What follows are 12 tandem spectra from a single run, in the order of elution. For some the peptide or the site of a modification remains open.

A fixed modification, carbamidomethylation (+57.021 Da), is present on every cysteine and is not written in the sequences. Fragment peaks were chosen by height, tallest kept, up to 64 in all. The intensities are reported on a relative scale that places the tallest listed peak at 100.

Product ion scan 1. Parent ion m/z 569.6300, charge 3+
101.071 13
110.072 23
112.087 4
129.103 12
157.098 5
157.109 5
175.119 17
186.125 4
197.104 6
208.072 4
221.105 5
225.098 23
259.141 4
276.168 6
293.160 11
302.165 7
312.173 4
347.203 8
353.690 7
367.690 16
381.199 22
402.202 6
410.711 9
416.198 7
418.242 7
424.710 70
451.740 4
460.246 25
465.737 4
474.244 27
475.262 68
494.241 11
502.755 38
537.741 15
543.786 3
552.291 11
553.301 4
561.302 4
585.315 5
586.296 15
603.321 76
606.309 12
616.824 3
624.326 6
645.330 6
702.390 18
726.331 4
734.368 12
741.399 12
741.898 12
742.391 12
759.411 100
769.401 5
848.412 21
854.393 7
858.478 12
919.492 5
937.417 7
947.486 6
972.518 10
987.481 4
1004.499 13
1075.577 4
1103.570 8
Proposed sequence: SHRPQQNVGVQGAATR selected as M+1
Match confidence: 90%
Chemical formula: C69H116N28O23
Explained intensity: 88%
Source protein: Zinc finger protein 217 (ZNF217, O75362)
Protein positions: 820-835
Neutral mass: 1705.868 Da (M+1 peak)
Peaks accounted for: 175.12 -> y1, 276.17 -> y2, 347.20 -> y3, 418.24 -> y4, 475.26 -> y5, 603.32 -> y6, 302.17 -> y6^2, 702.39 -> y7, 759.41 -> y8, 858.48 -> y9, 972.52 -> y10, 741.40 -> y14^2, 225.10 -> b2, 381.20 -> b3, 606.31 -> b5, 734.37 -> b6, 367.69 -> b6^2, 848.41 -> b7, 424.71 -> b7^2, 947.49 -> b8, 474.24 -> b8^2, 1004.50 -> b9, 502.76 -> b9^2, 1103.57 -> b10, 552.29 -> b10^2, 157.11 -> y1-18, 259.14 -> y2-17, 585.32 -> y6-18, 586.30 -> y6-17, 293.16 -> y6-18^2, 742.39 -> y8-17, 460.25 -> b4-18, 416.20 -> b7-17^2, 465.74 -> b8-17^2, 987.48 -> b9-17, 494.24 -> b9-17^2, 197.10 -> a2, 919.49 -> a8, 1075.58 -> a10, 129.10 -> int VG-28, 157.10 -> int VG, 101.07 -> imm(Q), 110.07 -> imm(H), 112.09 -> imm(R-17), 741.90 -> y14^2+i

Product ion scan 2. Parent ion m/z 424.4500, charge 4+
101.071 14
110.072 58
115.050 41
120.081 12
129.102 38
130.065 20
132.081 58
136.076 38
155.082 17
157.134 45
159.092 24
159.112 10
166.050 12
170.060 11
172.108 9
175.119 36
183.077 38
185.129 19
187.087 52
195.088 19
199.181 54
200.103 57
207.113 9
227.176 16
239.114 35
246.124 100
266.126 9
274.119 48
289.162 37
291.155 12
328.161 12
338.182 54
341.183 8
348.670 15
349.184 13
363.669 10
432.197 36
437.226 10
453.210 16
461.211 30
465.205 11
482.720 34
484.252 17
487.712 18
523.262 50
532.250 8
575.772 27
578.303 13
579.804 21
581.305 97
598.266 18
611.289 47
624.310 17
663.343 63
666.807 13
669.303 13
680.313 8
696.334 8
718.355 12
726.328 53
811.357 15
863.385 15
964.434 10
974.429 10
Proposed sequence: SWAQASVTHGAHGDGGR selected as M+1
Match confidence: 90%
Chemical formula: C70H104N26O24
Explained intensity: 40%
Source protein: Protein PRRC2A (PRRC2A, P48634)
Protein positions: 141-157
Neutral mass: 1693.771 Da (M+1 peak)
Peaks accounted for: 175.12 -> y1, 289.16 -> y3, 461.21 -> y5, 598.27 -> y6, 669.30 -> y7, 726.33 -> y8, 363.67 -> y8^2, 863.39 -> y9, 432.20 -> y9^2, 964.43 -> y10, 482.72 -> y10^2, 532.25 -> y11^2, 575.77 -> y12^2, 611.29 -> y13^2, 274.12 -> b2, 666.81 -> y14-17^2, 246.12 -> a2, 266.13 -> int HGA, 338.18 -> int VTH, 101.07 -> imm(Q), 110.07 -> imm(H), 159.09 -> imm(W)

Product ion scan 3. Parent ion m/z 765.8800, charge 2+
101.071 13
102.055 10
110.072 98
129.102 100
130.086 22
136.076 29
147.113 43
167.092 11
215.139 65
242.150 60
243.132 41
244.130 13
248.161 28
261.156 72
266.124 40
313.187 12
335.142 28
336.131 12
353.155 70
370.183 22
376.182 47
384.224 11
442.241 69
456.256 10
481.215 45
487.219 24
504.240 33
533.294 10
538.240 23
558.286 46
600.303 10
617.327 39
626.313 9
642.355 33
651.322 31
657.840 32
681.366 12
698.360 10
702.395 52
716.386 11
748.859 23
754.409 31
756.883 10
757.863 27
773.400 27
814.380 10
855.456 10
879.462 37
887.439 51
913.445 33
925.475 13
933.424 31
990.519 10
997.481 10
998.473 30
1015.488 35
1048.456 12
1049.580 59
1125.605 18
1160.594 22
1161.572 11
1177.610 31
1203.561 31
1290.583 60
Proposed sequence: TNHQGIYVLQDNK selected as M+1
Match confidence: 90%
Chemical formula: C66H104N20O22
Explained intensity: 56%
Source protein: Trafficking protein particle complex subunit 6B (TRAPPC6B, Q86SZ2)
Protein positions: 86-98
Neutral mass: 1529.745 Da (M+1 peak)
Peaks accounted for: 147.11 -> y1, 261.16 -> y2, 376.18 -> y3, 504.24 -> y4, 617.33 -> y5, 716.39 -> y6, 879.46 -> y7, 1049.58 -> y9, 1177.61 -> y10, 657.84 -> y11^2, 353.16 -> b3, 481.22 -> b4, 538.24 -> b5, 651.32 -> b6, 814.38 -> b7, 913.45 -> b8, 129.10 -> y1-18, 130.09 -> y1-17, 244.13 -> y2-17, 487.22 -> y4-17, 600.30 -> y5-17, 1160.59 -> y10-17, 335.14 -> b3-18, 336.13 -> b3-17, 626.31 -> b11-18^2, 756.88 -> parent-17^2, 242.15 -> int LQ, 266.12 -> int HQ, 101.07 -> imm(Q), 110.07 -> imm(H), 136.08 -> imm(Y)

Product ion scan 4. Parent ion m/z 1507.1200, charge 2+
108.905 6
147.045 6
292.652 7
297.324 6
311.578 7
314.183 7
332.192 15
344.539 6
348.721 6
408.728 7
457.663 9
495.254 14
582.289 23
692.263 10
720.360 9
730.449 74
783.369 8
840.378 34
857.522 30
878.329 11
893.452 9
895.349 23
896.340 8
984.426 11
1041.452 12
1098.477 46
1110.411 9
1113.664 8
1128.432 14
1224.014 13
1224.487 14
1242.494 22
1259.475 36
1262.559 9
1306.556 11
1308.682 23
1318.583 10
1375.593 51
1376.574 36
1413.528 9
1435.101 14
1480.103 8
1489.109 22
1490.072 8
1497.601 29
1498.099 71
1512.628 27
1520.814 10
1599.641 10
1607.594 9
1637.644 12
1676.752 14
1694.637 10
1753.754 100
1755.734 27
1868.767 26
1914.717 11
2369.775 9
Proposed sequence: SGGNSYGSGGASYNPGSHGGYGGGSGGGSSYQGK selected as M+1
Match confidence: 90%
Chemical formula: C123H174N40O50
Explained intensity: 53%
Source protein: Interleukin enhancer-binding factor 3 (ILF3, Q12906)
Protein positions: 816-849
Neutral mass: 3012.225 Da (M+1 peak)
Peaks accounted for: 332.19 -> y3, 495.25 -> y4, 582.29 -> y5, 783.37 -> y8, 840.38 -> y9, 984.43 -> y11, 1041.45 -> y12, 1098.48 -> y13, 1318.58 -> y15, 1375.59 -> y16, 1512.63 -> y17, 1753.75 -> y20, 1224.01 -> y28^2, 895.35 -> b11, 1259.48 -> b14, 1637.64 -> b18, 314.18 -> y3-18, 692.26 -> b8-18, 878.33 -> b11-17, 1128.43 -> b13-17, 1497.60 -> parent-18^2, 1498.10 -> parent-17^2

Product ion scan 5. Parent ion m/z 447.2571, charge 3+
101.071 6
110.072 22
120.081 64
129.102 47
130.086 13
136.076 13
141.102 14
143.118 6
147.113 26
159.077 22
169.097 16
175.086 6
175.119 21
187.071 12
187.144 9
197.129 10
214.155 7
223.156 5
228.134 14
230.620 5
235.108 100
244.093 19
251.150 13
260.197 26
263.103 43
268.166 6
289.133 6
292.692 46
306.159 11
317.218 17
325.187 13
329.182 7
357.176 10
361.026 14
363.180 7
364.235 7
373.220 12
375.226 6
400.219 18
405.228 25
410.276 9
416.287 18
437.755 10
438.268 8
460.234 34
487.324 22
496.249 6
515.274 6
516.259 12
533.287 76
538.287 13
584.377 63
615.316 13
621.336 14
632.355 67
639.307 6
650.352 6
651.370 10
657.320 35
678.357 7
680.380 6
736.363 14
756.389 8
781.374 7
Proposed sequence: DAGLKN[Deamidated]GVPAVGLK
Match confidence: 99%
Chemical formula: C59H102N16O19
Explained intensity: 38%
Source protein: Coatomer subunit alpha (COPA, P53621)
Protein positions: 989-1002
Neutral mass: 1338.749 Da
Peaks accounted for: 147.11 -> y1, 260.20 -> y2, 317.22 -> y3, 416.29 -> y4, 487.32 -> y5, 584.38 -> y6, 292.69 -> y6^2, 187.07 -> b2, 244.09 -> b3, 357.18 -> b4, 657.32 -> b7, 756.39 -> b8, 129.10 -> y1-18, 130.09 -> y1-17, 639.31 -> b7-18, 159.08 -> a2, 329.18 -> a4, 228.13 -> int AVG, 268.17 -> int VPA, 325.19 -> int GVPA, 400.22 -> int KN[Deamidated]GV, 438.27 -> int PAVGL

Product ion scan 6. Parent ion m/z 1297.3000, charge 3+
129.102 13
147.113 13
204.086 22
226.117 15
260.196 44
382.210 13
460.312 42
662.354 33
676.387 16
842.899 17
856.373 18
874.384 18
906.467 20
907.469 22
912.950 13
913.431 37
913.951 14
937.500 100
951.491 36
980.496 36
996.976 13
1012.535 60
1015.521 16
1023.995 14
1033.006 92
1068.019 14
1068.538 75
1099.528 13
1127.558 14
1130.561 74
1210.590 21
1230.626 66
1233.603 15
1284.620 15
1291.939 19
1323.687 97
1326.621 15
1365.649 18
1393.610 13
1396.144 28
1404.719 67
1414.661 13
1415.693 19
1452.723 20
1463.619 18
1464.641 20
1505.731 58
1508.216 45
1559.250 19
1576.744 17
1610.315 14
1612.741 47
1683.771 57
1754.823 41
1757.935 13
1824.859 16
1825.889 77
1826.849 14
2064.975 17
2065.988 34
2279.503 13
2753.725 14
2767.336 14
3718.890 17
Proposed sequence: GSSPQNTTTPKPSVEGQQPAAAAACEPVDHAQSESILK selected as M+1
Match confidence: 90%
Chemical formula: C162H262N48O61S
Explained intensity: 53%
Source protein: Inverted formin-2 (INF2, Q27J81)
Protein positions: 370-407
Neutral mass: 3888.878 Da (M+1 peak)
Peaks accounted for: 147.11 -> y1, 260.20 -> y2, 460.31 -> y4, 676.39 -> y6, 1012.54 -> y9, 1127.56 -> y10, 1323.69 -> y12, 662.35 -> y12^2, 1452.72 -> y13, 1612.74 -> y14, 1683.77 -> y15, 1754.82 -> y16, 1825.89 -> y17, 913.43 -> y17^2, 2064.98 -> y20, 1033.01 -> y20^2, 1508.22 -> y29^2, 874.38 -> b9, 1099.53 -> b11, 1824.86 -> b18, 912.95 -> b18^2, 996.98 -> b20^2, 1068.02 -> b22^2, 129.10 -> y1-18, 856.37 -> b9-18, 1365.65 -> b14-17, 1024.00 -> b21-17^2, 1130.56 -> b24-17^2, 226.12 -> int PQ, 2065.99 -> y20+i

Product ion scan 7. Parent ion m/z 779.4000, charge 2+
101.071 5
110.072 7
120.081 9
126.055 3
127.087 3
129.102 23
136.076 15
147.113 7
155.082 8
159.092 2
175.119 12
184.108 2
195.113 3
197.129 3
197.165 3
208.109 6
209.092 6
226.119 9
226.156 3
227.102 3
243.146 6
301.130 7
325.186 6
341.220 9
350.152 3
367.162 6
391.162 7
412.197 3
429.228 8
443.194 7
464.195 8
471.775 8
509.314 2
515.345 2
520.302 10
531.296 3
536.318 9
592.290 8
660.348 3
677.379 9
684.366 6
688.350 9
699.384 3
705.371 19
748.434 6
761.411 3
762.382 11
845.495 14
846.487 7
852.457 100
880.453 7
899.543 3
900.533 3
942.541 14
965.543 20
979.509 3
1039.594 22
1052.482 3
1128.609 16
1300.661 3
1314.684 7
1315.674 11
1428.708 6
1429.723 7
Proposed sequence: KNWYLPAPEVSPR selected as M+1
Match confidence: 90%
Chemical formula: C73H109N19O19
Explained intensity: 49%
Source protein: Endoplasmic reticulum metallopeptidase 1 (ERMP1, Q7Z2K6)
Protein positions: 758-770
Neutral mass: 1556.785 Da (M+1 peak)
Peaks accounted for: 175.12 -> y1, 684.37 -> y6, 852.46 -> y8, 965.54 -> y9, 1128.61 -> y10, 1314.68 -> y11, 243.15 -> b2, 429.23 -> b3, 592.29 -> b4, 705.37 -> b5, 226.12 -> b2-17, 412.20 -> b3-17, 688.35 -> b5-17, 677.38 -> a5, 209.09 -> int PE-18, 227.10 -> int PE, 301.13 -> int NW, 350.15 -> int WY, 464.20 -> int NWY, 136.08 -> imm(Y), 159.09 -> imm(W)

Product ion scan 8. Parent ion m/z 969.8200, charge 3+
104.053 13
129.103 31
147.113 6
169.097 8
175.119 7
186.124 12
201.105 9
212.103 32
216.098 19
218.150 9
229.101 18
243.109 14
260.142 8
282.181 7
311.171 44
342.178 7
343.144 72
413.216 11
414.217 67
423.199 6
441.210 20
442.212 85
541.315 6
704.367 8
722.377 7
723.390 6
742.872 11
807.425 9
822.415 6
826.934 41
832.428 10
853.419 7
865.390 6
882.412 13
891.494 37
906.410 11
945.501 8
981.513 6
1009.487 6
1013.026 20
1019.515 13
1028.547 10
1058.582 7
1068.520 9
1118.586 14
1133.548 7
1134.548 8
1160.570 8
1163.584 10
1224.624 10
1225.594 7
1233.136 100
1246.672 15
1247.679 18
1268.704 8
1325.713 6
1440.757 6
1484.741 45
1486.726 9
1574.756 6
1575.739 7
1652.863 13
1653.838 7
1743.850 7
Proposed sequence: MPNVPNTQPAIMKPTEEHPAYTQIAK selected as M+1
Match confidence: 90%
Chemical formula: C128H204N34O39S2
Explained intensity: 67%
Source protein: Secretory carrier-associated membrane protein 1 (SCAMP1, O15126)
Protein positions: 53-78
Neutral mass: 2906.438 Da (M+1 peak)
Peaks accounted for: 147.11 -> y1, 218.15 -> y2, 891.49 -> y8, 1028.55 -> y9, 1484.74 -> y13, 742.87 -> y13^2, 1013.03 -> y18^2, 1233.14 -> y22^2, 229.10 -> b2, 343.14 -> b3, 442.21 -> b4, 882.41 -> b8, 1163.58 -> b11, 129.10 -> y1-18, 1224.62 -> y22-17^2, 865.39 -> b8-17, 201.11 -> a2, 414.22 -> a4, 169.10 -> int PA, 212.10 -> int PN, 216.10 -> int NT, 260.14 -> int MK, 282.18 -> int PAI, 311.17 -> int PNV, 441.21 -> int PNTQ, 541.32 -> int PAIMK, 104.05 -> imm(M)

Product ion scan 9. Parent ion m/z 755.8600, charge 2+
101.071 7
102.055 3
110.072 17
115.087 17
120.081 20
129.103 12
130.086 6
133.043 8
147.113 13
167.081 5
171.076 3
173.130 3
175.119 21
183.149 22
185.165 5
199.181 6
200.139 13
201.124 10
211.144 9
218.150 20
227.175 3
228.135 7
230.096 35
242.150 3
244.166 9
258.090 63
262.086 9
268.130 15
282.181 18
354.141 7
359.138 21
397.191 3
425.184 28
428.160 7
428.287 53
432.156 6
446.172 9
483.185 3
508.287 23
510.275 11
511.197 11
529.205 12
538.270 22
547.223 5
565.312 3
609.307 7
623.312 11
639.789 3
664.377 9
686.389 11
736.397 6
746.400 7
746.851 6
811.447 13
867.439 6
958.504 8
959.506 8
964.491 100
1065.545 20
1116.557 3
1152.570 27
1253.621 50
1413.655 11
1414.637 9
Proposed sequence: PCTSTPMIDSFVR
Match confidence: 90%
Chemical formula: C64H103N17O21S2
Explained intensity: 51%
Source protein: Ubiquitin carboxyl-terminal hydrolase 10 (USP10, Q14694)
Protein positions: 455-467
Neutral mass: 1509.705 Da
Peaks accounted for: 175.12 -> y1, 508.29 -> y4, 623.31 -> y5, 736.40 -> y6, 867.44 -> y7, 964.49 -> y8, 1065.55 -> y9, 1152.57 -> y10, 1253.62 -> y11, 1413.66 -> y12, 258.09 -> b2, 359.14 -> b3, 446.17 -> b4, 547.22 -> b5, 428.16 -> b4-18, 529.21 -> b5-18, 230.10 -> a2, 746.85 -> parent-18^2, 262.09 -> int CT, 120.08 -> imm(F), 133.04 -> imm(C(cam))

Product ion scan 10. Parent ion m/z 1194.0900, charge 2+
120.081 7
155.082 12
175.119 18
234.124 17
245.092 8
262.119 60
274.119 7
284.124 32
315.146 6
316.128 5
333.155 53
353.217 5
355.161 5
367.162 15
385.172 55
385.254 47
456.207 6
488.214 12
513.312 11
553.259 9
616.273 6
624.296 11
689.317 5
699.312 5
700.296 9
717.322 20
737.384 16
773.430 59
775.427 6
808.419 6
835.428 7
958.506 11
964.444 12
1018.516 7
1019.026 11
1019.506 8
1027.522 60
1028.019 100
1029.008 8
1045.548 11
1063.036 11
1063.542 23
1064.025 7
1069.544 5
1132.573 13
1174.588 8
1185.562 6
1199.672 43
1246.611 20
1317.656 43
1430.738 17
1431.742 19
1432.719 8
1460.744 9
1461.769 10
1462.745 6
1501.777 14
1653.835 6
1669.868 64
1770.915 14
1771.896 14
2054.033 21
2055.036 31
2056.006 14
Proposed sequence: NFAPGETPAAIANSSGQPYQPLR selected as M+1
Match confidence: 90%
Chemical formula: C105H160N30O34
Explained intensity: 79%
Source protein: Spermatogenesis-associated serine-rich protein 2 (SPATS2, Q86XZ4)
Protein positions: 419-441
Neutral mass: 2386.165 Da (M+1 peak)
Peaks accounted for: 175.12 -> y1, 385.25 -> y3, 513.31 -> y4, 773.43 -> y6, 958.51 -> y8, 1045.55 -> y9, 1132.57 -> y10, 1246.61 -> y11, 1317.66 -> y12, 1430.74 -> y13, 1501.78 -> y14, 1669.87 -> y16, 835.43 -> y16^2, 1770.92 -> y17, 2054.03 -> y20, 1027.52 -> y20^2, 1063.04 -> y21^2, 262.12 -> b2, 333.16 -> b3, 616.27 -> b6, 717.32 -> b7, 1018.52 -> y20-18^2, 245.09 -> b2-17, 315.15 -> b3-18, 316.13 -> b3-17, 699.31 -> b7-18, 700.30 -> b7-17, 234.12 -> a2, 155.08 -> int PG, 284.12 -> int PGE, 353.22 -> int PAAI, 355.16 -> int APGE, 385.17 -> int PGET, 553.26 -> int PGETPA, 120.08 -> imm(F), 1019.03 -> y20-18^2+i, 1028.02 -> y20^2+i, 1063.54 -> y21^2+i, 1431.74 -> y13+i, 2055.04 -> y20+i

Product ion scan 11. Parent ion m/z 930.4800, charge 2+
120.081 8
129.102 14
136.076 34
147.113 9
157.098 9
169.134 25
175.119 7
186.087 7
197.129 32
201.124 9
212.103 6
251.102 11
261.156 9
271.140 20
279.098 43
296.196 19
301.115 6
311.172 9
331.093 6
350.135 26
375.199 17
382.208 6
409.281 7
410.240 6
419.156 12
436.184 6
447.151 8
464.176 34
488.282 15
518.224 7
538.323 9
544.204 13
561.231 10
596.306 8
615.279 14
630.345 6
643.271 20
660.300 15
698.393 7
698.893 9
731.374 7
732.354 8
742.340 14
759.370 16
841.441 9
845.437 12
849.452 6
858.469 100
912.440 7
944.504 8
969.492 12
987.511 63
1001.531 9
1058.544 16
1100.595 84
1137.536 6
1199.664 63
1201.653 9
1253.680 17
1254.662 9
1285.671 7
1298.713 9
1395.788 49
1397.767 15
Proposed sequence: YDANPVVIEPSSVLNGGK selected as M+1
Match confidence: 90%
Chemical formula: C82H131N21O28
Explained intensity: 78%
Source protein: Ubiquitin carboxyl-terminal hydrolase 32 (USP32, Q8NFA0)
Protein positions: 413-430
Neutral mass: 1858.945 Da (M+1 peak)
Peaks accounted for: 147.11 -> y1, 261.16 -> y3, 375.20 -> y4, 488.28 -> y5, 858.47 -> y9, 987.51 -> y10, 1100.60 -> y11, 1199.66 -> y12, 1395.79 -> y14, 698.39 -> y14^2, 279.10 -> b2, 350.14 -> b3, 464.18 -> b4, 561.23 -> b5, 660.30 -> b6, 759.37 -> b7, 129.10 -> y1-18, 841.44 -> y9-17, 969.49 -> y10-18, 447.15 -> b4-17, 544.20 -> b5-17, 643.27 -> b6-17, 742.34 -> b7-17, 251.10 -> a2, 436.18 -> a4, 731.37 -> a7, 169.13 -> int PV-28, 186.09 -> int AN, 197.13 -> int PV, 212.10 -> int NP, 296.20 -> int PVV, 301.12 -> int DAN, 311.17 -> int NPV, 382.21 -> int ANPV, 409.28 -> int PVVI, 410.24 -> int NPVV, 538.32 -> int PVVIE, 136.08 -> imm(Y), 698.89 -> y14^2+i

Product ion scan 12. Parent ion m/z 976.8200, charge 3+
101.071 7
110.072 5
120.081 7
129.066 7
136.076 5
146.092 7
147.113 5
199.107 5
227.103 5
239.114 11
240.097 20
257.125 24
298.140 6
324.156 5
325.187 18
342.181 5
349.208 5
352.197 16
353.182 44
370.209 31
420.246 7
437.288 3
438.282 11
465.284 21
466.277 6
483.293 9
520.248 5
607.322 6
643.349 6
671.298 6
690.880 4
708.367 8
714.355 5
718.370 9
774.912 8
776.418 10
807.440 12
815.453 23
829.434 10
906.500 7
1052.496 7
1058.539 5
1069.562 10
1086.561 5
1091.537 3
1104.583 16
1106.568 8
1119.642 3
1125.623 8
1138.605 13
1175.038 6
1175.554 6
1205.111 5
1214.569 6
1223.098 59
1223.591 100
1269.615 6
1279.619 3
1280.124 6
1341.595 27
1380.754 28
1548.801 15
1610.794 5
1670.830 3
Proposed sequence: QQLLPPFPSLHQSLPQNQCYMATTK selected as M+1
Match confidence: 60%
Next best: QQLLPPFPSLHQ[Deamidated]SLPQNQCYMATTK (30%)
Source protein: Histone-lysine N-methyltransferase EHMT1 (EHMT1, Q9H9B1)
Protein positions: 247-271
Neutral mass: 2927.438 Da (M+1 peak)
Peaks accounted for (first sequence): 147.11 -> y1, 349.21 -> y3, 420.25 -> y4, 714.36 -> y6, 1341.60 -> y11, 671.30 -> y11^2, 1052.50 -> y18^2, 1223.10 -> y21^2, 1279.62 -> y22^2, 257.13 -> b2, 370.21 -> b3, 483.29 -> b4, 906.50 -> b16^2, 1214.57 -> y21-17^2, 239.11 -> b2-18, 240.10 -> b2-17, 352.20 -> b3-18, 353.18 -> b3-17, 465.28 -> b4-18, 807.44 -> b7-17, 101.07 -> a1, 342.18 -> int PPF, 110.07 -> imm(H), 120.08 -> imm(F), 136.08 -> imm(Y), 1223.59 -> y21^2+i, 1280.12 -> y22^2+i
Further peaks fit a co-eluting peptide: RPPPAPAQPPEPEALPTIYVVTPTYAR, 3+, precursor 976.86. Ions: 607.32 -> y5, 708.37 -> y6, 815.45 -> b8, 1069.56 -> y9, 1138.61 -> b11, 1380.75 -> y12

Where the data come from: The specimen is from Homo sapiens. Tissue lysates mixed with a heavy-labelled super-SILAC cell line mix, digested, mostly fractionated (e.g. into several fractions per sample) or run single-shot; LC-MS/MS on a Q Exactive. Sample details: strain: MCF7; material: cell line. Proteins were subjected to digestion with trypsin. MS2 fragmentation method: HCD.